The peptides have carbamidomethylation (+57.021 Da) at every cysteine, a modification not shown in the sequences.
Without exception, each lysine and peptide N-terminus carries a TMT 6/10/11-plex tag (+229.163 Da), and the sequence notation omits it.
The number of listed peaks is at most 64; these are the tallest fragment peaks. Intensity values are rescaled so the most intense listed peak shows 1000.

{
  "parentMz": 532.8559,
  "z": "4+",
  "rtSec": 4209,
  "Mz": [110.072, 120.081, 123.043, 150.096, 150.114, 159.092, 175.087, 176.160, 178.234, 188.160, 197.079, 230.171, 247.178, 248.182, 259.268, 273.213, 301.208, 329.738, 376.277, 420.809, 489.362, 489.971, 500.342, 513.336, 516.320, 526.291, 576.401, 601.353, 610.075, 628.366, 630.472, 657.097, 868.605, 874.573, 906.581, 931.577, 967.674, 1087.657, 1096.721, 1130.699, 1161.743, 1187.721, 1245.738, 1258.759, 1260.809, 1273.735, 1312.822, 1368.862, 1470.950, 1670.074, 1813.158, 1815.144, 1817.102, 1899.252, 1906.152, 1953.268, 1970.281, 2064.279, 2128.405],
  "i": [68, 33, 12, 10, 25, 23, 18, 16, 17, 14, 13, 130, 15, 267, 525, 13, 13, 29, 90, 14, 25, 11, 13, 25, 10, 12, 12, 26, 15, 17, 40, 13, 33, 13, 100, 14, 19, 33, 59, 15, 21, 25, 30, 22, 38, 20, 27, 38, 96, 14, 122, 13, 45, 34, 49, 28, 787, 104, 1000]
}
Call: AKPIVEWLKK
Match probability: 90%
Formula: C91[13C]16H178N18[15N]4O21
Theoretical neutral mass: 2127.3955 Da
Precursor error: -0.5 ppm
Matched intensity: 37%
Cleavages seen: 6 of 9
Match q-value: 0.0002
Species: Bacillus subtilis
Observed mass: 2127.394 Da
Order taken from the database: P3-I4, W7-K9
Annotated peaks: precursor (2128.405) | tag ion (230.171) | y8 (1470.950) | y1 (376.277) | b6 (1096.721) | a2 (630.472) | y6 (1260.809) | b4 (868.605) | b2^2+ (329.738) | W immonium (159.092) | y5 (1161.743) | b5 (967.674) | y9^3+ (610.075) | b1 (301.208) | a1 (273.213)

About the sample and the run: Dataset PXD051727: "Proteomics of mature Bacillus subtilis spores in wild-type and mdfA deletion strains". The sample originates from Bacillus subtilis PY79. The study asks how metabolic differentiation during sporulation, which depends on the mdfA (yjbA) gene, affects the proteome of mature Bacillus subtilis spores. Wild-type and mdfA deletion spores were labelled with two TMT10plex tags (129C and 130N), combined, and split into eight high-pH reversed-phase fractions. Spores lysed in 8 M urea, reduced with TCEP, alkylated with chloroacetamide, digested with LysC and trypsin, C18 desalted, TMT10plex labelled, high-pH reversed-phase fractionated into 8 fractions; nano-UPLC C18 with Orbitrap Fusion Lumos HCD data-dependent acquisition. Experimental condition: strain: PY79; material: mature spores; extract: high pH reversed-phase peptide fraction; fraction: 8. Cleavage enzyme: trypsin.